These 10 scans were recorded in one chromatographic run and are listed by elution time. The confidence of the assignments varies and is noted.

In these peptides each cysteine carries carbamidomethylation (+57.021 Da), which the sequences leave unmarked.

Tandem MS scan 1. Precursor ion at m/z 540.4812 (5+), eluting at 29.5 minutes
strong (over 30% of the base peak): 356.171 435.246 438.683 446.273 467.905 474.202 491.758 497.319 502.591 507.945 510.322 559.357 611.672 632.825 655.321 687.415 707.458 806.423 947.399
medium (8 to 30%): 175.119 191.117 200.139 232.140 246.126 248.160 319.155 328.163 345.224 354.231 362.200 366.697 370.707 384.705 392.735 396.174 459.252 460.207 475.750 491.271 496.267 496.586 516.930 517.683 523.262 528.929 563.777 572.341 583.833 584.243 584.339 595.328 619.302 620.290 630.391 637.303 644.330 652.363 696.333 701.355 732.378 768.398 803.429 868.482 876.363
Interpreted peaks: 175.119 [y1]; 497.319 [y4]; 707.458 [y6]; 354.231 [y6²⁺]; 510.322 [y9²⁺]; 644.330 [y16³⁺]; 655.321 [b7]; 328.163 [b7²⁺]; 768.398 [b8]; 384.705 [b8²⁺]; 868.482 [y15-H3PO4²⁺]; 637.303 [b7-H2O]; 319.155 [b7-H2O²⁺]
Top hit: KGGHSSTLPES[Phospho]FENKPSKPIPKPR (strong)
Precursor error: +2.1 ppm
Explained intensity: 20%
Cleavages seen: 6 of 23

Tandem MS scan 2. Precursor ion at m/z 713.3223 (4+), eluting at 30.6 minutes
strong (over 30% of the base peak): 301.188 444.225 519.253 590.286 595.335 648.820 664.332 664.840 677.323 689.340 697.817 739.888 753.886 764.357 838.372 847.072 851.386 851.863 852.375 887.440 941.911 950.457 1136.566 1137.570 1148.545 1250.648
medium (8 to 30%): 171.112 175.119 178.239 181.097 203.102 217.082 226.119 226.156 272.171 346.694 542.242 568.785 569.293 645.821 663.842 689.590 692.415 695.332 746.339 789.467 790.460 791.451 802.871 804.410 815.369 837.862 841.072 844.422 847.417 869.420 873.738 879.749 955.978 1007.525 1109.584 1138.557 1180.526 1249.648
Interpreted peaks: 175.119 [y1]; 519.253 [y4]; 590.286 [y5]; 677.323 [y6]; 764.357 [y7]; 851.386 [y8]; 950.457 [y9]; 1148.545 [y11]; 851.863 [b14²⁺]; 746.339 [y7-H2O]; 697.817 [b12-H3PO4²⁺]; 802.871 [b14-H3PO4²⁺]; 941.911 [b16-H2O²⁺]
Top hit: LREQGT[Phospho]ESRSST[Phospho]PLPTVSSSAENTR (very weak); else LREQGTES[Phospho]RSST[Phospho]PLPTVSSSAENTR (very weak); else LREQGTESRS[Phospho]ST[Phospho]PLPTVSSSAENTR (very weak); else LREQGTESRSS[Phospho]T[Phospho]PLPTVSSSAENTR (very weak)
These differ only in where the modification sits.

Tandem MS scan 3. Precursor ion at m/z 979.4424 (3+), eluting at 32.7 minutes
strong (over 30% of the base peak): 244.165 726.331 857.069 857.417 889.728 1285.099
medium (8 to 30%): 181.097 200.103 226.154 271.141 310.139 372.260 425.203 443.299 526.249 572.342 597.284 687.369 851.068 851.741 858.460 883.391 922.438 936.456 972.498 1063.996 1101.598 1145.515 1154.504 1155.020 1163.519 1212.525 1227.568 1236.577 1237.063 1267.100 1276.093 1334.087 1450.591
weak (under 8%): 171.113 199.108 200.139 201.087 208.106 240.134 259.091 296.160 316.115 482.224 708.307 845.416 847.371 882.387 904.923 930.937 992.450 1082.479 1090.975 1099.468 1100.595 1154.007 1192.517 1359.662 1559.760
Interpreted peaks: 244.165 [y2]; 372.260 [y3]; 443.299 [y4]; 572.342 [y5]; 687.369 [y6]; 972.498 [y9]; 1100.595 [y10]; 930.937 [y17²⁺]; 271.141 [b3]; 226.154 [y2-H2O]; 922.438 [y17-NH3²⁺]; 316.115 [int. DEA]; 1101.598 [y10 13C]
Top hit: AAQPPT[Phospho]ETAESSQAEEEKDAVDEAKPK (very weak); else AAQPPTET[Phospho]AESSQAEEEKDAVDEAKPK (very weak); else AAQPPTETAESS[Phospho]QAEEEKDAVDEAKPK (very weak); else AAQPPTETAES[Phospho]SQAEEEKDAVDEAKPK (very weak)
These differ only in where the modification sits.

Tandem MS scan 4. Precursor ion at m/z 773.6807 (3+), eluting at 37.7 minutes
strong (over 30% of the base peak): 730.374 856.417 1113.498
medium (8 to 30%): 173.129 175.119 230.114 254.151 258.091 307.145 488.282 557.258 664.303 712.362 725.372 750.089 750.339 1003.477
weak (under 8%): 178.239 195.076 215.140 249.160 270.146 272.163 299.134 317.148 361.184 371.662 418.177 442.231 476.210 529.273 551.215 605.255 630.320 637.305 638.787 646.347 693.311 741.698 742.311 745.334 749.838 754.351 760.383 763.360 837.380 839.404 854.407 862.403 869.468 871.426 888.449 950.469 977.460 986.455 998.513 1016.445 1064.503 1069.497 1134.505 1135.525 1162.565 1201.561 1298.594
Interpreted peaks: 646.347 [y5]; 760.383 [y6]; 888.449 [y7]; 1003.477 [y8]; 1134.505 [y9]; 871.426 [y7-NH3]; 986.455 [y8-NH3]; 215.140 [a2]
Top hit: LEKQNSLEY[Phospho]MDQNDDRLK (moderate); else LEKQNS[Phospho]LEYMDQNDDRLK (very weak)
These differ only in where the modification sits.

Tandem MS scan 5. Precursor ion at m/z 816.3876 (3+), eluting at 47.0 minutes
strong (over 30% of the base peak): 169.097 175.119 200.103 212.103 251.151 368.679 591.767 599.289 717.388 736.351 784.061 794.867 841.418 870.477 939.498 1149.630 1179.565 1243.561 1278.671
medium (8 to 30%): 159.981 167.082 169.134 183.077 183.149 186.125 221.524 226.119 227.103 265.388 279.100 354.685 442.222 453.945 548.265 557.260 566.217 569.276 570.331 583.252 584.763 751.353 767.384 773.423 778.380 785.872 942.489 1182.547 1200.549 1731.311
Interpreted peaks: 175.119 [y1]; 773.423 [y7]; 870.477 [y8]; 599.289 [b6]; 736.351 [b7]; 368.679 [b7²⁺]; 557.260 [b10²⁺]; 1200.549 [b11]; 939.498 [y9-H3PO4]; 1149.630 [y11-H3PO4]; 1182.547 [b11-H2O]; 591.767 [b11-H2O²⁺]
Top hit: RGAQADHFTESPLS[Phospho]PGSQVQVR (moderate); else RGAQADHFTES[Phospho]PLSPGSQVQVR (very weak)
These differ only in where the modification sits.

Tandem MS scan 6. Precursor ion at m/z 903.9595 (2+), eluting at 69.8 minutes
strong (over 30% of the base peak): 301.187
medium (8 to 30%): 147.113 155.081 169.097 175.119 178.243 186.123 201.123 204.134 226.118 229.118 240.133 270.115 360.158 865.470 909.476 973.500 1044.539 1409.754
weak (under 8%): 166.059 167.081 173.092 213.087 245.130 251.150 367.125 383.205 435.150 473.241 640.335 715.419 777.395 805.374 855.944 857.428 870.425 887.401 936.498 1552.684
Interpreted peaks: 147.113 [y1]; 204.134 [y2]; 301.187 [y3]; 229.118 [b2]; 360.158 [b3]; 473.241 [b4]; 186.123 [y2-H2O]; 201.123 [a2]; 155.081 [int. PG]; 173.092 [int. AT]; 213.087 [int. PD]; 245.130 [int. IM]
Top hit: DIMLATGKLS[Phospho]PDAIPGK (moderate); else DIMLAT[Phospho]GKLSPDAIPGK (very weak)
These differ only in where the modification sits.

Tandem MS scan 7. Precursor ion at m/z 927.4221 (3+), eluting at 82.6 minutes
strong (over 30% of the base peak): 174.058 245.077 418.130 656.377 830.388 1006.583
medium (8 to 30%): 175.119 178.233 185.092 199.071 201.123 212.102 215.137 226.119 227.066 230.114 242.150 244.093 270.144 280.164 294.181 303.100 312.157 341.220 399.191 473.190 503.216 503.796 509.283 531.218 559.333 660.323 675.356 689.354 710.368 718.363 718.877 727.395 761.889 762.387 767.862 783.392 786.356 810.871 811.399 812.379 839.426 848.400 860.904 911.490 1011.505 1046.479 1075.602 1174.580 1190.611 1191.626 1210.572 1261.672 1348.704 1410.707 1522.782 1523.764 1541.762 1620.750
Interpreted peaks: 294.181 [y2]; 559.333 [y5]; 280.164 [y5²⁺]; 656.377 [y6]; 1006.583 [y9]; 503.796 [y9²⁺]; 1620.750 [y15]; 810.871 [y15²⁺]; 174.058 [b1]; 303.100 [b2]; 418.130 [b3]; 531.218 [b4]; 1075.602 [y10-H3PO4]; 1190.611 [y11-H3PO4]; 1261.672 [y12-H3PO4]; 1348.704 [y13-H3PO4]; 718.363 [y14-H3PO4²⁺]; 1522.782 [y15-H3PO4]; 761.889 [y15-H3PO4²⁺]; 911.490 [y18-H3PO4²⁺]; 503.216 [a4]; 201.123 [int. SL]; 227.066 [int. ED-H2O]; 244.093 [int. DQ]; 245.077 [int. ED]; 473.190 [int. EDID]; 762.387 [y15-H3PO4²⁺ 13C]
Top hit: [Acetyl]-MEDIDQSSLVSSSADS[Phospho]PPRPPPAFK (very strong)
Precursor error: +1.2 ppm
Explained intensity: 58%
Cleavages seen: 9 of 24

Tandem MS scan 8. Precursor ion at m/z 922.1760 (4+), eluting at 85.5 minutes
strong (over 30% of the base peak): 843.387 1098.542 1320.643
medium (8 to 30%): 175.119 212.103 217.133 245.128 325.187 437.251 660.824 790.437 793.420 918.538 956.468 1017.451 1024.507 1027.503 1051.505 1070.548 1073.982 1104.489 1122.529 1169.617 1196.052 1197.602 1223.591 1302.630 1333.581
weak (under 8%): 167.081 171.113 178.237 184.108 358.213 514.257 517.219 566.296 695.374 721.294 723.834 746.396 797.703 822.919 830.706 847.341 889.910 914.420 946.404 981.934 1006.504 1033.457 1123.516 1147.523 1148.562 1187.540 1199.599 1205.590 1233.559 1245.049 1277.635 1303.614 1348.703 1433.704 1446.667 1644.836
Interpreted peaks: 175.119 [y1]; 790.437 [y8]; 918.538 [y9]; 1277.635 [y12]; 889.910 [y16²⁺]; 1245.049 [y22²⁺]; 843.387 [b7]; 956.468 [b8]; 1027.503 [b9]; 514.257 [b9²⁺]; 1098.542 [b10]; 1197.602 [b11]; 358.213 [y7-H2O²⁺]; 981.934 [y18-H3PO4²⁺]; 1017.451 [y19-H3PO4²⁺]; 1073.982 [y20-H3PO4²⁺]; 1147.523 [y21-H3PO4²⁺]; 1196.052 [y22-H3PO4²⁺]; 1070.548 [a10]; 1169.617 [a11]
Top hit: IRAEEEDLAAVPFLAS[Phospho]DNEEEEDDKGSTGSLIR (strong)
Precursor error: +1.9 ppm
Explained intensity: 36%
Cleavages seen: 10 of 32

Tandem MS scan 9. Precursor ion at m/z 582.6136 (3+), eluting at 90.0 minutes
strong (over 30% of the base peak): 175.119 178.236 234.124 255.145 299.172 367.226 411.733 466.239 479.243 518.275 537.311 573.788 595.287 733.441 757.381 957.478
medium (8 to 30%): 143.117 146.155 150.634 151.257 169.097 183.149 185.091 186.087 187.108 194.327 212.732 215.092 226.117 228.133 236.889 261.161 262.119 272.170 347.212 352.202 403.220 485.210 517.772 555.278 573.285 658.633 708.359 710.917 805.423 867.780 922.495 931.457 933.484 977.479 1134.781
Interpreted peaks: 175.119 [y1]; 466.239 [y3]; 595.287 [y4]; 708.359 [y5]; 805.423 [y6]; 403.220 [y6²⁺]; 262.119 [b2]; 757.381 [b7-NH3]; 234.124 [a2]; 347.212 [a3]; 299.172 [int. LNA]
Top hit: NFLNALTS[Phospho]PIEYQR (moderate); else NFLNALT[Phospho]SPIEYQR (very weak)
These differ only in where the modification sits.

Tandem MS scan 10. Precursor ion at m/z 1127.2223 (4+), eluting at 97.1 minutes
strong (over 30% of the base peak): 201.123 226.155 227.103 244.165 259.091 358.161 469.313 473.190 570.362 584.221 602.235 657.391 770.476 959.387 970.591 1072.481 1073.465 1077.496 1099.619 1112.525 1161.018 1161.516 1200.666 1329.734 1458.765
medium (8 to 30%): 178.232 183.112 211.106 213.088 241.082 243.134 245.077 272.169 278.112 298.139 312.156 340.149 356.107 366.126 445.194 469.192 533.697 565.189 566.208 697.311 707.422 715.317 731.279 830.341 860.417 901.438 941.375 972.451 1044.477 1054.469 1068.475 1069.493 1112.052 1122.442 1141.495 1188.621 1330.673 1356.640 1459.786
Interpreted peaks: 244.165 [y2]; 469.313 [y4]; 570.362 [y5]; 657.391 [y6]; 770.476 [y7]; 970.591 [y9]; 1099.619 [y10]; 1200.666 [y11]; 1329.734 [y12]; 1458.765 [y13]; 358.161 [b3]; 602.235 [b5]; 715.317 [b6]; 830.341 [b7]; 959.387 [b8]; 1072.481 [b9]; 226.155 [y2-H2O]; 1161.018 [y21-H3PO4²⁺]; 211.106 [b2-H2O]; 340.149 [b3-H2O]; 469.192 [b4-H2O]; 584.221 [b5-H2O]; 697.311 [b6-H2O]; 941.375 [b8-H2O]; 1054.469 [b9-H2O]; 201.123 [a2]; 1044.477 [a9]; 227.103 [int. PE]; 241.082 [int. EE-H2O]; 243.134 [int. EL]; 245.077 [int. ED]; 259.091 [int. EE]; 278.112 [int. YN]; 445.194 [int. DSLE]; 473.190 [int. VEED]; 1161.516 [y21-H3PO4²⁺ 13C]
Top hit: EVEEDLDELYDSLEMYNPS[Phospho]DS[Phospho]GPEMEETESILSTPKPK (weak); else EVEEDLDELYDS[Phospho]LEMYNPSDS[Phospho]GPEMEETESILSTPKPK (very weak); else EVEEDLDELYDS[Phospho]LEMYNPS[Phospho]DSGPEMEETESILSTPKPK (very weak)
These differ only in where the modification sits.

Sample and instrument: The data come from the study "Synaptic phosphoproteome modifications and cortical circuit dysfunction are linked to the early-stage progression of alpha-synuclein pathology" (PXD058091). Sample organism: Mus musculus. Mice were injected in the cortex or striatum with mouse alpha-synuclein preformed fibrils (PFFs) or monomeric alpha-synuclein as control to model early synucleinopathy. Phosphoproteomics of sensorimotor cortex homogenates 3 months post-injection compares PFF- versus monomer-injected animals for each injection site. Recorded for this sample: strain: C57; material: sensorimotor cortex homogenate; treatment: alpha-synuclein preformed fibrils; time: 3 months post-injection; extract: phosphopeptide enrichment (PolyMAC). The enzyme used for digestion was trypsin. The instrument was Orbitrap Fusion Lumos, and the fragmentation method was HCD.